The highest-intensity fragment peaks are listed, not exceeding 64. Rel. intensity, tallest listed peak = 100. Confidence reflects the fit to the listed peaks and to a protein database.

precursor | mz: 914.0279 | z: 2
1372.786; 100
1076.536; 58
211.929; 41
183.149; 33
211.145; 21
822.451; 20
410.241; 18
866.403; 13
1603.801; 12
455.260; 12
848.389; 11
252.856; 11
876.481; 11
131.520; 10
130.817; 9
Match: VGNALPLINIPVGTVVHN [0.60] / anything else [0.40]
Peak annotations:
- y13, 1372.786
- y8, 822.451
- b5, 455.260

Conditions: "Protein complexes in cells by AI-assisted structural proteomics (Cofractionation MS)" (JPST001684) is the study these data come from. This sample is of Bacillus subtilis subsp. subtilis str. 168 origin. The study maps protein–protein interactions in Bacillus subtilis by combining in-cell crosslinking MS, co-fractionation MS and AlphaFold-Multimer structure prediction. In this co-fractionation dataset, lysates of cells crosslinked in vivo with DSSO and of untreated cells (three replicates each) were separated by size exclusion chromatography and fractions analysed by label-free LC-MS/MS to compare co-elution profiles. Conditions of this sample: strain: 168. Enzymatic digestion was performed using trypsin. Instrument | Q Exactive.